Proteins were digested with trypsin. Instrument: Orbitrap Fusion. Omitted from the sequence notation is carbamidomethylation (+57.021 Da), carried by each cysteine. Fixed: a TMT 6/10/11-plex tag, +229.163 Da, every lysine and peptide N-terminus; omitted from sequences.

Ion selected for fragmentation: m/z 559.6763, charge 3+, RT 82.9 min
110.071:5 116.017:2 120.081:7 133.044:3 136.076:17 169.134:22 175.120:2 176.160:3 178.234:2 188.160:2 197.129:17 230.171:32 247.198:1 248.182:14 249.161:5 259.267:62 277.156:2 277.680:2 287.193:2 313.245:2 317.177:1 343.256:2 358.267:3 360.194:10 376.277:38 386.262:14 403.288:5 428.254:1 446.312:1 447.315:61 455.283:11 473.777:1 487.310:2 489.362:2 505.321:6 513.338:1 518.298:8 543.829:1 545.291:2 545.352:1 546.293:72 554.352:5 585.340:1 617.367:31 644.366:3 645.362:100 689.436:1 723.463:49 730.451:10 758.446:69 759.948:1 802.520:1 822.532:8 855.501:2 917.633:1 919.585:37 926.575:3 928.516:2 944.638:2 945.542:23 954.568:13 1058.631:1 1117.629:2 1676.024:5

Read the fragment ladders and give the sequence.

Precursor m/z 559.6763, charge 3+, neutral mass 1676.007 Da.

Start at 19.018 (water plus a proton) and follow the y series from the C-terminus:
y1 376.277: +357.259 = K(+229.16)
y2 447.315: +71.038 = A
y4 723.463: +276.148 = a gap that fits L/I + Y (order open)
y5 822.532: +99.069 = V
y6 919.585: +97.053 = P
Subtract the last y ion from the whole peptide (MH+): 757.43 = a gap, left open

b series from the N-terminal end, starting value H+ (1.007):
b1 287.193: +286.186 = G with the terminal +229.16
b2 386.262: +99.069 = V
b3 546.293: +160.031 = C(+57.02)
b4 645.362: +99.069 = V
b5 758.446: +113.084 = L/I
b6 855.501: +97.055 = P
b7 954.568: +99.067 = V
b8 1117.629: +163.061 = Y
Last b ion to whole peptide (MH+, less water): 541.37 = a gap, left open

The complement of y 447.315 lies 113.08 from b 1117.629: L/I

Peptide: GVCVIPVYLAK | calculated mass: 1676.010 Da. Note that the steps do not separate L from I.

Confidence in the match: almost certain, 99%
Peaks accounted for:
m/z 376.277: y1 +K
m/z 447.315: y2 +A
m/z 723.463: y4 +YL
m/z 822.532: y5 +V
m/z 919.585: y6 +P
m/z 287.193: b1 +G
m/z 386.262: b2 +V
m/z 546.293: b3 +C
m/z 645.362: b4 +V
m/z 758.446: b5 +I
m/z 855.501: b6 +P
m/z 954.568: b7 +V
m/z 1117.629: b8 +Y
m/z 358.267: a2
m/z 518.298: a3
m/z 617.367: a4
m/z 730.451: a5
m/z 926.575: a7
m/z 169.134: PV-CO internal
m/z 197.129: PV internal
m/z 249.161: YL-CO internal
m/z 277.156: YL internal
m/z 360.194: PVY internal
m/z 133.044: imm C(cam)
m/z 136.076: imm Y
m/z 230.171: whole tag